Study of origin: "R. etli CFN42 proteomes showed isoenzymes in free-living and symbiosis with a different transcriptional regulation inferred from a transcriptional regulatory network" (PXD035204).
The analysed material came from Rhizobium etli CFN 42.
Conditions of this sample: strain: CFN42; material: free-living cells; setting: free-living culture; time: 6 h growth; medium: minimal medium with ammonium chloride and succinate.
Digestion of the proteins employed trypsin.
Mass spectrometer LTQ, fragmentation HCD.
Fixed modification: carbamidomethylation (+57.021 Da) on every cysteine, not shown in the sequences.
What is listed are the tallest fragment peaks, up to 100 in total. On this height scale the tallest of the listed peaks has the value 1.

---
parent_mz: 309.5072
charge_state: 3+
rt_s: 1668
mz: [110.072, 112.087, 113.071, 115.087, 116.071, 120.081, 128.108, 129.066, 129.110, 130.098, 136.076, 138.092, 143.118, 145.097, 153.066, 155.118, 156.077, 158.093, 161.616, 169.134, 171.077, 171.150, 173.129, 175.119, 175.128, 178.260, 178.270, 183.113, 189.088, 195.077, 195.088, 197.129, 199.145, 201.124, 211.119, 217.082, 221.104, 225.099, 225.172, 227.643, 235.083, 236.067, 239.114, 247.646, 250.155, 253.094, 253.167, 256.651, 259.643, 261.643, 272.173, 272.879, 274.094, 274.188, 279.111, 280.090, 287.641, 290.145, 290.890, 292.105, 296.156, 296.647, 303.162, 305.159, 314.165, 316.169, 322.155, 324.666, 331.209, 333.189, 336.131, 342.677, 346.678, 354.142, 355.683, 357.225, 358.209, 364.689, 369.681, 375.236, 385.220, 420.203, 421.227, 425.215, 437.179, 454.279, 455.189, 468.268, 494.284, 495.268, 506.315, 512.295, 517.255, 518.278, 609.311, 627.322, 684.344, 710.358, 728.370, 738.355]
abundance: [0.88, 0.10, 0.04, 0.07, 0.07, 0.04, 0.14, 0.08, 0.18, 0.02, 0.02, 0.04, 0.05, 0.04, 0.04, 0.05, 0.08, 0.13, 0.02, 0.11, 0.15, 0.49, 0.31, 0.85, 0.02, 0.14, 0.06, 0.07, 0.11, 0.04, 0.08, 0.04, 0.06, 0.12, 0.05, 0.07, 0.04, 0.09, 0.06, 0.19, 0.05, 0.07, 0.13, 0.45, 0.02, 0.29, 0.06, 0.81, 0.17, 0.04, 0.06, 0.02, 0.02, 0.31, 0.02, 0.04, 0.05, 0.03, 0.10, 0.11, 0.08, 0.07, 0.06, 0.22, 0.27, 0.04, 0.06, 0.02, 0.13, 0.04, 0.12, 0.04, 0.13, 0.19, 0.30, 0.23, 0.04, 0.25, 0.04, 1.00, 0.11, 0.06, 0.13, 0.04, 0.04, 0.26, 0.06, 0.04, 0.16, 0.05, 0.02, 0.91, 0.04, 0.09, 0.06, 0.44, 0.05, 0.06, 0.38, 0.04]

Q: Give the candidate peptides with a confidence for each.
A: VVTDHTVR (99%)

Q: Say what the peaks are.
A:
110.072 Imm-H
112.087 Imm-R-NH3
158.093 y_1-NH3
171.150 a_2
173.129 internal VT-CO
175.119 y_1
183.113 internal VT-H2O
189.088 internal TD-CO
199.145 b_2
201.124 internal VT
211.119 internal HT-CO
217.082 internal TD
221.104 internal HT-H2O
225.099 internal DH-CO
239.114 internal HT
247.646 y_4-H2O^2
253.094 internal DH
256.651 y_4^2
274.188 y_2
305.159 y_5-H2O^2
314.165 y_5^2
336.131 internal TDH-H2O
354.142 internal TDH
355.683 y_6-H2O^2
357.225 y_3-H2O
358.209 y_3-NH3
364.689 y_6^2
375.236 y_3
455.189 internal TDHT
494.284 y_4-H2O
495.268 y_4-NH3
512.295 y_4
609.311 y_5-H2O
627.322 y_5
710.358 y_6-H2O
728.370 y_6